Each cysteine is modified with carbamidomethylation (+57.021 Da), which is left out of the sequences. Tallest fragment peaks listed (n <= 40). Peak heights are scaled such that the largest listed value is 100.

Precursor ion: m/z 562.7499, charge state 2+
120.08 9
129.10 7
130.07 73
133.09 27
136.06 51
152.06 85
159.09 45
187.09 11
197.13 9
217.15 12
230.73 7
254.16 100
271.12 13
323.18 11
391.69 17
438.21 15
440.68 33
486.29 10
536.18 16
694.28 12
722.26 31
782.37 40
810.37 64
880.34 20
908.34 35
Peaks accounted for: 217.15 = y2 +VV; 254.16 = b2 +RP; 536.18 = b4 +S(+79.97)D; 722.26 = b5 +W; 908.34 = b6 +W; 323.18 = b3-H3PO4; 438.21 = b4-H3PO4; 810.37 = b6-H3PO4; 159.09 = immonium W
Peptide call: RPS(+79.97)DWWVV
Certainty: 0.99
PTMs: phosphorylation on S3
Chemical formula: C50H70N13O15P
Calculated mass: 1123.4852 Da
Error: +0.0 ppm
Share of listed intensity explained: 44%
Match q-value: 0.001
From protein: Centromere protein C (CENPC, Q03188)
Observed mass: 1123.485 Da
Specificity: one end was not made by the enzyme
Order taken from the database: R1-P2, S3-D4

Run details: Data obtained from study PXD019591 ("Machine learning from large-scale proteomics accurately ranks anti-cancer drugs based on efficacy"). The sample is from Homo sapiens. Experimental condition: material: cancer cell line. Digest: trypsin. Source instrument: Q Exactive Plus.